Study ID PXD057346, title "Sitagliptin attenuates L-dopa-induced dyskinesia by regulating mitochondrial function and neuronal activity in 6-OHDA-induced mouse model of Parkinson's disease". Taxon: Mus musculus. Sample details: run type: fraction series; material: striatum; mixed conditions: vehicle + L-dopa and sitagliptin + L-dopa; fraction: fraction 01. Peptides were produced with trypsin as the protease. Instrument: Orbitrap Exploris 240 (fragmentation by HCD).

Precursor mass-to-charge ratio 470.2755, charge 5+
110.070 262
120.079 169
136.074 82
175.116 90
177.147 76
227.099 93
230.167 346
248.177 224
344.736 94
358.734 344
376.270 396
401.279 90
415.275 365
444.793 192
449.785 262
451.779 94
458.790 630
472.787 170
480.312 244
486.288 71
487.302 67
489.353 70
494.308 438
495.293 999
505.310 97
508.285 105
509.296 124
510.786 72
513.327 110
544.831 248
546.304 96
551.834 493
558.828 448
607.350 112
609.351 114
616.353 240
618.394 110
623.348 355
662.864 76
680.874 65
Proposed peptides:
1. [+229.1629]-K[+229.1629]ELSAEELSQRLEK[+229.1629], 99%
Modifications: a TMT 6/10/11-plex tag on the N-terminus, a TMT 6/10/11-plex tag on K1 and a TMT 6/10/11-plex tag on K14; Bond coverage: 11 of 13; Observed mass: 2346.341 Da; Residues the ladder does not order: K1-E2, Q10-R11
Ions assigned:
230.167: cleaved tag
358.734: b2^2+
376.270: y1
415.275: b3^2+
449.785: b4-H2O^2+
451.779: y5^2+
458.790: b4^2+
486.288: y6-H2O^2+
487.302: y2-H2O
494.308: b5^2+
495.293: y6^2+
505.310: y2
551.834: y7^2+
558.828: b6^2+
607.350: y8-H2O^2+
616.353: y8^2+
618.394: y3
623.348: b7^2+
680.874: y9^2+